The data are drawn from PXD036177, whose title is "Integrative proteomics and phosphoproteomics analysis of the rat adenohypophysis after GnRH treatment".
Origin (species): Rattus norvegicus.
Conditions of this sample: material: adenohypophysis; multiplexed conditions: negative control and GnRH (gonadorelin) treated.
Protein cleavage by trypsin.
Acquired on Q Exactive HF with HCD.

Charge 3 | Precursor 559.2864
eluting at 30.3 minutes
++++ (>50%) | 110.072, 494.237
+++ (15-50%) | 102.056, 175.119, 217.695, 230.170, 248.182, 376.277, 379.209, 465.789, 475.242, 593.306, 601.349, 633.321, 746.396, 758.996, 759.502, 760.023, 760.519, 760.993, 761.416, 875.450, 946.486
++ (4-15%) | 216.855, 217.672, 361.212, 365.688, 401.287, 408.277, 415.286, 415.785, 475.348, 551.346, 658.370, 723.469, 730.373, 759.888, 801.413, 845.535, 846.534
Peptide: [TMT6plex]-MQGSLEAHVN[Deamidated]GFR - 0.99
Molecular formula: C69[13C]4H115N20[15N]O22S; Matched intensity: 53%; Bonds covered: 8 of 12; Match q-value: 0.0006; Protein match: FACT complex subunit (Supt16h, D4A4J0); Position in protein: 676-688; Order not shown by the fragments: Q2-S4, L5-E6, G11-F12
Fragment matches: y1 at 175.119, y3 at 379.209, y4 at 494.237, y5 at 593.306, y6 at 730.373, y6^2 at 365.688, y7 at 801.413, b1 at 361.212, b4 at 633.321, b6 at 875.450, b7 at 946.486, imm(E) at 102.056, imm(H) at 110.072, tag ion at 230.170